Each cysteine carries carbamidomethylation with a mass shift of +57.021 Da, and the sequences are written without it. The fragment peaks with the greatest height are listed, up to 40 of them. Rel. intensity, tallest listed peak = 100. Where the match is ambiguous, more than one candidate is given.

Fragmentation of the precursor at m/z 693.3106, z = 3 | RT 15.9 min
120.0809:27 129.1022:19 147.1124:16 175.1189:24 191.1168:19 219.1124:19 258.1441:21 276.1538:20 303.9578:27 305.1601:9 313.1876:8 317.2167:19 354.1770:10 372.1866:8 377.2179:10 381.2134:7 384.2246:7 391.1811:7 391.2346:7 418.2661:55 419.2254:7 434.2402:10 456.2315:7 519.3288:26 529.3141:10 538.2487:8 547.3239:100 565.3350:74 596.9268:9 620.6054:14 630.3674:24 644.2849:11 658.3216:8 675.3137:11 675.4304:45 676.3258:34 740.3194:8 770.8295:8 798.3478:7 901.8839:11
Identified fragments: y1 = 147.1124; y2 = 276.1538; y3 = 391.1811; y4 = 538.2487; y5 = 675.3137; y16+++ = 596.9268; y17+++ = 620.6054; y18+++ = 644.2849; b2 = 219.1124; b15++ = 770.8295; b17++ = 901.8839; y1-H2O = 129.1022; y2-H2O = 258.1441; a2 = 191.1168; imm F = 120.0809
Peptide candidates:
1. FAAGHDAEGSHSHVHFDEK, high
Formula: C90H124N28O30
Calculated monoisotopic mass: 2076.9038 Da
Precursor error: +3.0 ppm
Bonds covered: 8 of 18
Protein match: Adipose-secreted signaling protein (ADISSP, Q9GZN8)
Position in protein: 17-35
Organism: Homo sapiens
Order not fixed by the main ion series: G4-V14

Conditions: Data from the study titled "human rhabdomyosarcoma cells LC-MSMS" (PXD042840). This sample is of Homo sapiens origin. Conditions of this sample: strain: RD cell line; EV-A71 strain H; material: cells; medium: DMEM with 2% FBS; treatment: EV-A71 infection + vehicle (PBS); dose: MOI 0.01; time: 24 h. The protein sample was treated with trypsin for digestion. Fragment spectra were generated by HCD and measured on Q Exactive HF.